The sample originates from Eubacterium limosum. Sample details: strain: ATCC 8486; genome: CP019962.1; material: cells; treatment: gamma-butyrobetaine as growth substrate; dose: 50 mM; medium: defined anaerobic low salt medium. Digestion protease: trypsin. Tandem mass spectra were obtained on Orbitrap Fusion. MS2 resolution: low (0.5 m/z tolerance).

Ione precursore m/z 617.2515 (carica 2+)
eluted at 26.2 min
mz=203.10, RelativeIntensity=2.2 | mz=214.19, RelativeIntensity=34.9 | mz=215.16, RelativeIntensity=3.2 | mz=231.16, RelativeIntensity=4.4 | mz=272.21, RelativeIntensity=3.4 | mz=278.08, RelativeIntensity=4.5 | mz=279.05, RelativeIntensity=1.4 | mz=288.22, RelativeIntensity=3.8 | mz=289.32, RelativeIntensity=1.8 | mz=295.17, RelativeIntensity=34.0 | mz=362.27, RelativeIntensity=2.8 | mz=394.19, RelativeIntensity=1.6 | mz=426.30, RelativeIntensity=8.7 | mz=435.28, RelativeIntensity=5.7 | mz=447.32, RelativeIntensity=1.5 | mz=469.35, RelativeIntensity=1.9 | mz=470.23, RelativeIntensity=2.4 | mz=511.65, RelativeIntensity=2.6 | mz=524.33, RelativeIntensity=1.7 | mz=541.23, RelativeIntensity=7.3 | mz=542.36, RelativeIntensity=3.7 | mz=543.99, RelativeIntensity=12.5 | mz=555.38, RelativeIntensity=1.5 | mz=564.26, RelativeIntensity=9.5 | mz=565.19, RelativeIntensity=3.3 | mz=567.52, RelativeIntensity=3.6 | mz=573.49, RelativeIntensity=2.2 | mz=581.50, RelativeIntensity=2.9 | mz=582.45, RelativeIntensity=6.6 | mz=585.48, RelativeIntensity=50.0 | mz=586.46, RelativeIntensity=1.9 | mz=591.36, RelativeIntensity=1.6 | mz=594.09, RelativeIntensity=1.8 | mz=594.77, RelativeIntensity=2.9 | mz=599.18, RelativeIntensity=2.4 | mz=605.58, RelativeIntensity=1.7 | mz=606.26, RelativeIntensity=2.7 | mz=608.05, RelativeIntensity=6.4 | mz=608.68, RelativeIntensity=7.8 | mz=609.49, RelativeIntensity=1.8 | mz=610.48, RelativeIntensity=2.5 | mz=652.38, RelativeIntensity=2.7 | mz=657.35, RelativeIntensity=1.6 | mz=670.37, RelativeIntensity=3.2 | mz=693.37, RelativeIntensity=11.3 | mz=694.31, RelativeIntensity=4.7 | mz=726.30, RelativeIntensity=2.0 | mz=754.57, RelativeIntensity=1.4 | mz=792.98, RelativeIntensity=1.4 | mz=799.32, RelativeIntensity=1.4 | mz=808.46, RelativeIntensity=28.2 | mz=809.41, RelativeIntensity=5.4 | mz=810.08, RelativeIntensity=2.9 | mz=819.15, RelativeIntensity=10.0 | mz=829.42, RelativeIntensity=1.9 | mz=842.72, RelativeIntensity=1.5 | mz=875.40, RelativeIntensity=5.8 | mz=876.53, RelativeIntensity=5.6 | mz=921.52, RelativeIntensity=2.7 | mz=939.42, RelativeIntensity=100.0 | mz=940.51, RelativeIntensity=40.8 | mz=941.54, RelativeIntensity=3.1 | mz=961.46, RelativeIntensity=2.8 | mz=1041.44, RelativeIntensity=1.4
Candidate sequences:
- FM[+15.9949]MDEEM[+15.9949]LR (0.99)
Modified residues: oxidation on M2 and oxidation on M7; Molecular formula: C50H80N12O18S3; Calculated monoisotopic mass: 1232.4876 Da; Mass error: +0.7 ppm; Share of listed intensity explained: 57%; Precursor neutral mass: 1232.488 Da
Peak labels: 288.22 -> y2 | 435.28 -> y3 | 564.26 -> y4 | 693.37 -> y5 | 808.46 -> y6 | 939.42 -> y7 | 470.23 -> y7++ | 543.99 -> y8++ | 295.17 -> b2 | 426.30 -> b3 | 541.23 -> b4 | 670.37 -> b5 | 799.32 -> b6 | 652.38 -> b5-H2O | 1041.44 -> b8-H2O | 565.19 -> y4 isotope | 694.31 -> y5 isotope | 809.41 -> y6 isotope | 940.51 -> y7 isotope